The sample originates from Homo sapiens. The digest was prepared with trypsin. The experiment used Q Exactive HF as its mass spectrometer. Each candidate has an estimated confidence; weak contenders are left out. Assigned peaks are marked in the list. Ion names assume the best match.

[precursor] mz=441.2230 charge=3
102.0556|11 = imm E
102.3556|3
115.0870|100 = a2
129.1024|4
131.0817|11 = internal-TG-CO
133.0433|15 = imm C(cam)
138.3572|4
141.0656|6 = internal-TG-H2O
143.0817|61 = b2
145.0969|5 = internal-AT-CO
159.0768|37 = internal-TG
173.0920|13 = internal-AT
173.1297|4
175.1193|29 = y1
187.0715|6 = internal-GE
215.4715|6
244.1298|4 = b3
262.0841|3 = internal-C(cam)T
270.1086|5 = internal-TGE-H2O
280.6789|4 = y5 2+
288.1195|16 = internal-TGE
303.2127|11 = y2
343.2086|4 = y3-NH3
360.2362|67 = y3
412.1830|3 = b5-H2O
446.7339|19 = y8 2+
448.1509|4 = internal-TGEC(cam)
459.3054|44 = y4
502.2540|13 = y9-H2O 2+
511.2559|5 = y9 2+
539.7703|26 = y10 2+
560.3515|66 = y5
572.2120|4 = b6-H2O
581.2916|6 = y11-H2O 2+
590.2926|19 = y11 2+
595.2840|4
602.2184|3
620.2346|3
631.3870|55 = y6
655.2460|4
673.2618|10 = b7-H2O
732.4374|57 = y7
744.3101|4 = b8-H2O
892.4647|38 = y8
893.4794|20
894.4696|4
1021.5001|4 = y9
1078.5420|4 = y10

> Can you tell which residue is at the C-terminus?
Arginine, written R.

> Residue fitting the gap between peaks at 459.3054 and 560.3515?
gap=101.0461; residue=threonine (T); residue mass=101.0477

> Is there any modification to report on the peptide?
Yes, as follows: carbamidomethylation on C6.

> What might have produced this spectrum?
AATGEC(cam)TATVGKR
Estimated confidence: 0.99
Other contenders: none

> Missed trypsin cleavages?
1, namely after K12.

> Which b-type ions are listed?
b2 and b3.

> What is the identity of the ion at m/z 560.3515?
The peak at m/z 560.3515 comes from y5, that is, the last 5 residues (TVGKR), charge 1+.